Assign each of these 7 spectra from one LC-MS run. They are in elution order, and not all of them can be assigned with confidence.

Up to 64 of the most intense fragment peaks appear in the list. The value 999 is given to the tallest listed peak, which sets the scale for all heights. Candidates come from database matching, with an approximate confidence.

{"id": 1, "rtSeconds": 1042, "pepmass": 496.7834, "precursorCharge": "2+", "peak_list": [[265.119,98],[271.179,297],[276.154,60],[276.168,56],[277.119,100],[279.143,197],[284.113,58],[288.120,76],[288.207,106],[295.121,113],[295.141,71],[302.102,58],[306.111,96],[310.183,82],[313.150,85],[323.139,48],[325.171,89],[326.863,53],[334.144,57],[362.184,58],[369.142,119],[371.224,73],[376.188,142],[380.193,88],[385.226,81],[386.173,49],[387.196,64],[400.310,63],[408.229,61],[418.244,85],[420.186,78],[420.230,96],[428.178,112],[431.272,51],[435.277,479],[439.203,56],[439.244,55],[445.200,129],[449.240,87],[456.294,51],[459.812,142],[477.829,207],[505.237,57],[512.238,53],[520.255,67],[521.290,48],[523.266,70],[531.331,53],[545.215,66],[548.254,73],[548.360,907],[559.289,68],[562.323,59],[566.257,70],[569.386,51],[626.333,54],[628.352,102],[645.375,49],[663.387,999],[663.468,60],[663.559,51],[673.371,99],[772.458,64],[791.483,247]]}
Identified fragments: y(2) (288.207), y(3) (435.277), y(4) (548.360), y(5) (663.387), y(6) (791.483), b(4) (445.200), y(2)-NH3 (271.179), y(3)-NH3 (418.244), y(4)-NH3 (531.331), y(5)-H2O (645.375), b(3)-NH3 (313.150), b(4)-NH3 (428.178), int DIF (376.188)
Proposed peptides:
  SNKDIFLR (confidence 99%)
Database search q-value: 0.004
Species: Hordeum vulgare
Neutral mass: 991.552 Da
Peptide ends: one end was not made by the enzyme

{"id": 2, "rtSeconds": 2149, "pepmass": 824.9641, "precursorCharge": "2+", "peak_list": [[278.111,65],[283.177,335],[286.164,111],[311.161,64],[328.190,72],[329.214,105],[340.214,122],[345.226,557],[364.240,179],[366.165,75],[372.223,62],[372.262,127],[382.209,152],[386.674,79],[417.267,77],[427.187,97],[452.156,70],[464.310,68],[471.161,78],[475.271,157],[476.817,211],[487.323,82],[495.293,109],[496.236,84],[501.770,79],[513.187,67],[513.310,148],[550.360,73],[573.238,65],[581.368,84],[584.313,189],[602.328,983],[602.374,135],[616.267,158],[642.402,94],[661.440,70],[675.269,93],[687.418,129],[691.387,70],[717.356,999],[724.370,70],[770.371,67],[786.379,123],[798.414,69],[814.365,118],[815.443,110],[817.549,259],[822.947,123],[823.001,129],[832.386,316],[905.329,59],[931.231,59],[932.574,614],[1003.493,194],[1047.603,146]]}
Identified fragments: y(3) (345.226), y(5) (602.328), y(6) (717.356), y(7) (832.386), b(3) (364.240), b(6) (661.440), b(7) (817.549), b(8) (932.574), b(9) (1047.603), y(5)-H2O (584.313), y(7)-H2O (814.365), y(12)-NH3(2+) (691.387)
Proposed peptides:
  HLLLAIRN(deam)DQELGR (confidence 70%)
Neutral mass: 1647.914 Da

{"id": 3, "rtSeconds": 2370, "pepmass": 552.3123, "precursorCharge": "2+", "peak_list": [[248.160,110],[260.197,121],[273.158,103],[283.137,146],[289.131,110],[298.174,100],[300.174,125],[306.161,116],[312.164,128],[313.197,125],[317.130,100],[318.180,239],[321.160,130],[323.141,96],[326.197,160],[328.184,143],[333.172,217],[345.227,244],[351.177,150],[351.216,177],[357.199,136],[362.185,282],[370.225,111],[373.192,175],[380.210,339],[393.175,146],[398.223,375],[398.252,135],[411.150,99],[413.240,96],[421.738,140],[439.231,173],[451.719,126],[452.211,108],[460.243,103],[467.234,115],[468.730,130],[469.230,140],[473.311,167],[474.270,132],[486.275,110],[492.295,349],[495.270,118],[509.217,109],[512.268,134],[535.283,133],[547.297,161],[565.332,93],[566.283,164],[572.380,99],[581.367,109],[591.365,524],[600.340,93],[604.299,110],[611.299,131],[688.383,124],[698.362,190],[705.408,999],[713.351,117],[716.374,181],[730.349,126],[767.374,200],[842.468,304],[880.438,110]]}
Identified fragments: y(4) (492.295), y(5) (591.365), y(6) (705.408), y(7) (842.468), y(7)(2+) (421.738), b(3) (398.223), b(4) (512.268), y(3)-NH3 (362.185), y(6)-NH3 (688.383), b(3)-H2O (380.210), a(3) (370.225), int LFG (318.180), int HNV (351.177)
Proposed peptides:
  FLHNVLFGR selected as M+1 (confidence 90%)
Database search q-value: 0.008
Species: Hordeum vulgare
Neutral mass: 1102.610 Da (M+1 peak)

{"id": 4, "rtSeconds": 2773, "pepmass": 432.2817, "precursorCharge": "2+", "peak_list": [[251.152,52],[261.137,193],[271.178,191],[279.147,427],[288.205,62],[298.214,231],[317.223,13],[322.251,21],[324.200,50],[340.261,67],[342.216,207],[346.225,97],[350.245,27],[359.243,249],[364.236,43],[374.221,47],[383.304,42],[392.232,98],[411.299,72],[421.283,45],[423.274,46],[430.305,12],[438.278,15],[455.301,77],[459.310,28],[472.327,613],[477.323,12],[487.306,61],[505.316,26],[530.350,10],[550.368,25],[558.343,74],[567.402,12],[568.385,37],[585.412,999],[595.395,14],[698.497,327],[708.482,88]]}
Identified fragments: y(2) (288.205), y(3) (359.243), y(4) (472.327), y(5) (585.412), y(6) (698.497), b(2) (279.147), b(3) (392.232), b(4) (505.316), y(2)-NH3 (271.178), y(3)-NH3 (342.216), y(4)-NH3 (455.301), y(5)-NH3 (568.385), b(2)-H2O (261.137), b(3)-H2O (374.221), b(4)-H2O (487.306), b(5)-H2O (558.343), a(2) (251.152), a(3) (364.236), a(4) (477.323), p-H2O(2+) (423.274), int LLA (298.214), int LLL (340.261), int LLLA (411.299)
Proposed peptides:
  (fo)-HLLLAIR (confidence 90%)
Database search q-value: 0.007
Neutral mass: 862.549 Da

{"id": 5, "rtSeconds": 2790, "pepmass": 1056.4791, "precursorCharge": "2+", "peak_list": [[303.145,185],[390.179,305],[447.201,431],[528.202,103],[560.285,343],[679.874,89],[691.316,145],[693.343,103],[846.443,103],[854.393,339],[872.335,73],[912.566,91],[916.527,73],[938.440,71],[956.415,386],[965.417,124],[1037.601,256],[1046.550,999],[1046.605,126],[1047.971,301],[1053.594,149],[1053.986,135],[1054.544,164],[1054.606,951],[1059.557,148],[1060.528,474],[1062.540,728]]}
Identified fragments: y(2) (303.145), y(3) (390.179), y(4) (447.201), y(5) (560.285), y(6) (691.316), y(7) (854.393), y(17)(2+) (956.415), b(9) (965.417), p-NH3(2+) (1047.971)
Proposed peptides:
  TVPASC(cam)EGYVGHYMLGSHF (confidence 90%)
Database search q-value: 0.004
Species: Hordeum vulgare
Neutral mass: 2110.944 Da
Peptide ends: one end was not made by the enzyme

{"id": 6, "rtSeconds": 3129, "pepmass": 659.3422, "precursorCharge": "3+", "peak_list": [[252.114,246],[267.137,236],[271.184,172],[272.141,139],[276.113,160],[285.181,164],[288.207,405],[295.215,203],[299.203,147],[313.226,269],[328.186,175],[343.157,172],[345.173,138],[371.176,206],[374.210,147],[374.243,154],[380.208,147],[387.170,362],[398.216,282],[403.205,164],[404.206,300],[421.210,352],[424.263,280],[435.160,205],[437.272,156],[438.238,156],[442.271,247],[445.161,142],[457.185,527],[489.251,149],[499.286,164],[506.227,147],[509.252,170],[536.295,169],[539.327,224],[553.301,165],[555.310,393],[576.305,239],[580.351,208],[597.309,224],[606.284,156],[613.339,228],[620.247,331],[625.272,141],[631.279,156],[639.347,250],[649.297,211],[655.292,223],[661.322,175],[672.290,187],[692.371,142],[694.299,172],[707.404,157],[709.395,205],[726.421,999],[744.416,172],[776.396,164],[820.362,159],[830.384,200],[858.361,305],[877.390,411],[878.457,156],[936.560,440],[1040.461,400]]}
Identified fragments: y(4) (421.210), y(7) (820.362), y(8) (877.390), y(9) (1040.461), b(3) (313.226), b(4) (442.271), b(5) (499.286), b(6) (613.339), b(7) (726.421), b(9) (936.560), y(4)-H2O (403.205), y(6)-H2O (655.292), b(3)-H2O (295.215), b(4)-H2O (424.263), b(7)-NH3 (709.395), int PLY (374.210), int GFHD (457.185)
Proposed peptides:
  AKLEGNLPLYGFHDPASF (confidence 99%)
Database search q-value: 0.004
Species: Hordeum vulgare
Neutral mass: 1975.005 Da
Peptide ends: one end was not made by the enzyme

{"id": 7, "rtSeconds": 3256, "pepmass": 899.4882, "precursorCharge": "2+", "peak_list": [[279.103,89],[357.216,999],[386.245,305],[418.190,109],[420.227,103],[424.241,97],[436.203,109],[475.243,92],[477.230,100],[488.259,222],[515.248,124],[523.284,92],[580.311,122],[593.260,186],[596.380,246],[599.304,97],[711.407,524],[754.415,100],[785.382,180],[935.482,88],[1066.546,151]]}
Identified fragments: y(4) (357.216), y(5) (488.259), b(4) (386.245), b(6) (596.380), b(7) (711.407)
Proposed peptides:
  SIGKPLDGWLKDMPAVA (confidence 90%)
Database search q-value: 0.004
Neutral mass: 1796.962 Da
Peptide ends: one end was not made by the enzyme

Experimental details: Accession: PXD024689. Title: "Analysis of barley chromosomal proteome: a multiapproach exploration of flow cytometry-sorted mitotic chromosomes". Organism of origin: Hordeum vulgare. Formaldehyde-fixed flow-sorted chromosomes were decrosslinked by heat, DNA digested by nuclease, proteins digested with trypsin in-gel or in-solution, peptides fractionated by SCX or reversed-phase microgradient, then nanoLC-MS/MS on a maXis UHR-Q-TOF, top-5 data-dependent CID. Enzyme used for proteolysis: trypsin. The experiment used maXis as its mass spectrometer.